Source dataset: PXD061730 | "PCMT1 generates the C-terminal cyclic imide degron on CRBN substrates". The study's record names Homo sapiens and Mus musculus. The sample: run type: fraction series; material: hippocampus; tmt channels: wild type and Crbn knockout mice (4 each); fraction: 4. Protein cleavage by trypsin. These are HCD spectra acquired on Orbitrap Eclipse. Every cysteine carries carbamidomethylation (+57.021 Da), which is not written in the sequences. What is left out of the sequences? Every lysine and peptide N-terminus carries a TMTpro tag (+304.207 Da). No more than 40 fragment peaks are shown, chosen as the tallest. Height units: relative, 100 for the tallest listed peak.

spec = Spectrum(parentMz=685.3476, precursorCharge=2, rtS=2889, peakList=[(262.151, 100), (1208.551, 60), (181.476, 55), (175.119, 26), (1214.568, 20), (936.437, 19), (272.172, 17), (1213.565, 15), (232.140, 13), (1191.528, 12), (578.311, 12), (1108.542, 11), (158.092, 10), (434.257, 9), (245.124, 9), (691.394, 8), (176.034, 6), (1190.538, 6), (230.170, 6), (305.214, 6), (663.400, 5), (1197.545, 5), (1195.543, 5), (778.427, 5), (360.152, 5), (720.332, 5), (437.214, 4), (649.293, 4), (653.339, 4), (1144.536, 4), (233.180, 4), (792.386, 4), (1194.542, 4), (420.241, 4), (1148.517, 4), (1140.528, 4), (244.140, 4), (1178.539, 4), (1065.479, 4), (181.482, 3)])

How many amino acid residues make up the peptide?
Residues: 10.

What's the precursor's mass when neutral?
Evaluating 2 × (m/z − 1.00728) gives 1368.681 Da.

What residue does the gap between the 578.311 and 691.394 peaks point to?
The step is 113.083; leucine or isoleucine (L/I) has residue mass 113.084 and matches it.

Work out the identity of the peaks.
158.092: y1-17; 175.119: y1; 244.140: y2-18; 245.124: y2-17; 262.151: y2; 305.214: cleaved tag; 360.152: y3-17; 434.257: b1; 578.311: b3; 663.400: a4; 691.394: b4; 778.427: b5; 792.386: y7; 936.437: y9; 1108.542: b8; 1178.539: b9-17

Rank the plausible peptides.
{"EGSLSSQDSR": "confident"}

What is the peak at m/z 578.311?
The signal at m/z 578.311 is annotated b3: the first 3 residues (EGS), charge 1+.

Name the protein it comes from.
Tyrosine-protein phosphatase non-receptor type 13 (PTPN13, Q12923, Homo sapiens), residues 1241 to 1250; the same sequence is also encoded elsewhere (other genes: 1).

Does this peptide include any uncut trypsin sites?
No site was missed.

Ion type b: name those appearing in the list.
b1, b3, b4, b5 and b8.